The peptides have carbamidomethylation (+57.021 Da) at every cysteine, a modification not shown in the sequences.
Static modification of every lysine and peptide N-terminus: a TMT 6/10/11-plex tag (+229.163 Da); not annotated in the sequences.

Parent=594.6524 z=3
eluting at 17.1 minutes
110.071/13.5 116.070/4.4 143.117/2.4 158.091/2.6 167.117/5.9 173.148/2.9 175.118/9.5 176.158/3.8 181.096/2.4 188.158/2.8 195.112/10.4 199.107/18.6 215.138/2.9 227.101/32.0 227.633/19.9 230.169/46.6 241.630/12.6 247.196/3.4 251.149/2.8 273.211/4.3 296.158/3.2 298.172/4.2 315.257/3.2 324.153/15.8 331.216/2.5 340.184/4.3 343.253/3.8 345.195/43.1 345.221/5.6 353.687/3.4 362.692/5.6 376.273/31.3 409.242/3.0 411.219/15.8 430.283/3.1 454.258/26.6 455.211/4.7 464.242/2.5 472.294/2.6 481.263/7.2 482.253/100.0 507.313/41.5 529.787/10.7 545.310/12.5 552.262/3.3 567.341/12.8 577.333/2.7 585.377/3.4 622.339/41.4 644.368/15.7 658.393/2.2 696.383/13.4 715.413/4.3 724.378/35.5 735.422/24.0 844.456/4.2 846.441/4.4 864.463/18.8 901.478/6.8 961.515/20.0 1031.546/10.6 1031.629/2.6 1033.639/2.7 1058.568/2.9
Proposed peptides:
#1 DHLEPPEIDMK, very strong
PTMs: only the fixed ones | Calculated monoisotopic mass: 1780.9435 Da | Bonds covered: 10 of 10 | Observed mass: 1780.935 Da | Residues the ladder does not order: none
Fragment matches:
110.071/13.5 [imm(H)] 116.070/4.4 [unknown] 143.117/2.4 [unknown] 158.091/2.6 [unknown] 167.117/5.9 [PP-CO internal] 173.148/2.9 [unknown] 175.118/9.5 [unknown] 176.158/3.8 [unknown] 181.096/2.4 [unknown] 188.158/2.8 [unknown] 195.112/10.4 [PP internal] 199.107/18.6 [EP-CO internal] 215.138/2.9 [unknown] 227.101/32.0 [EP internal] 227.633/19.9 [unknown] 230.169/46.6 [intact tag] 241.630/12.6 [b2++] 247.196/3.4 [unknown] 251.149/2.8 [HL internal] 273.211/4.3 [unknown] 296.158/3.2 [unknown] 298.172/4.2 [b3++] 315.257/3.2 [unknown] 324.153/15.8 [EPP internal] 331.216/2.5 [unknown] 340.184/4.3 [LEP internal] 343.253/3.8 [unknown] 345.195/43.1 [b1] 345.221/5.6 [unknown] 353.687/3.4 [b4-H2O++] 362.692/5.6 [b4++] 376.273/31.3 [y1] 409.242/3.0 [unknown] 411.219/15.8 [b5++] 430.283/3.1 [unknown] 454.258/26.6 [a2] 455.211/4.7 [PEID internal] 464.242/2.5 [b2-H2O] 472.294/2.6 [unknown] 481.263/7.2 [y6++] 482.253/100.0 [b2] 507.313/41.5 [y2] 529.787/10.7 [y7++] 545.310/12.5 [unknown] 552.262/3.3 [PPEID internal] 567.341/12.8 [a3] 577.333/2.7 [unknown] 585.377/3.4 [unknown] 622.339/41.4 [y3] 644.368/15.7 [unknown] 658.393/2.2 [unknown] 696.383/13.4 [a4] 715.413/4.3 [unknown] 724.378/35.5 [b4] 735.422/24.0 [y4] 844.456/4.2 [unknown] 846.441/4.4 [unknown] 864.463/18.8 [y5] 901.478/6.8 [unknown] 961.515/20.0 [y6] 1031.546/10.6 [unknown] 1031.629/2.6 [unknown] 1033.639/2.7 [unknown] 1058.568/2.9 [y7]

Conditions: Digestion of the proteins employed trypsin. How were the ions fragmented? By HCD.